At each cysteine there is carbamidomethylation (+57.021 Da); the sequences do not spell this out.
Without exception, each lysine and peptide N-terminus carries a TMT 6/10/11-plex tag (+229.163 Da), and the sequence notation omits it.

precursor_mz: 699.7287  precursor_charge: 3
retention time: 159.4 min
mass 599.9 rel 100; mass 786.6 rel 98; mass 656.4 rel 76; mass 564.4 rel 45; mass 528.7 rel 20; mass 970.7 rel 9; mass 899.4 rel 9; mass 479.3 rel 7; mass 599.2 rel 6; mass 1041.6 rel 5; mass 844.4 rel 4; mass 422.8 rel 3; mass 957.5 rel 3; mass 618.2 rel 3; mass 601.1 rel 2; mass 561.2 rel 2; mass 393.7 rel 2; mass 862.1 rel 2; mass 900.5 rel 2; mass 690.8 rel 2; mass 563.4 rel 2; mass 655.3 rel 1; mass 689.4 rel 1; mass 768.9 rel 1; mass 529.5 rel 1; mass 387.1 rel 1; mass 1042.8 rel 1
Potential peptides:
#1 EVFPAALVAALPAGWEAR - firm, 99%
Modified residues: only the fixed ones
Elemental formula: C96[13C]4H154N23[15N]O25
Calculated mass: 2096.1622 Da
Mass error: +1.0 ppm
Matched intensity: 95%
Backbone bonds with an ion: 8 of 17
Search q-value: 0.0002
Protein match: Highly reducing polyketide synthase sdnO (PAPYR_8743, A0ABQ8UFG9)
Taxon: Paratrimastix pyriformis
Neutral mass: 2096.164 Da
Residues the ladder does not order: E1-A6, P12-A13, W15-R18
Peaks accounted for: b6++ = 422.8 | b7++ = 479.3 | b8++ = 528.7 | y4 = 561.2 | b9++ = 564.4 | b10++ = 599.9 | y5 = 618.2 | b11++ = 656.4 | y7 = 786.6 | b6 = 844.4 | y8 = 899.4 | y8 isotope = 900.5 | b7 = 957.5 | y9 = 970.7 | y10 = 1041.6 | y10 isotope = 1042.8

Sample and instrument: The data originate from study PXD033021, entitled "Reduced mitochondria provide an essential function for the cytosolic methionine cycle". The specimen is from Paratrimastix pyriformis. The sample: material: cells; tmt channels: differential centrifugation subcellular fractions (LOPIT). The sample was digested using trypsin. Instrument: Orbitrap Fusion; fragmentation: CID. Fragment masses are of low resolution, good to about 0.5 m/z.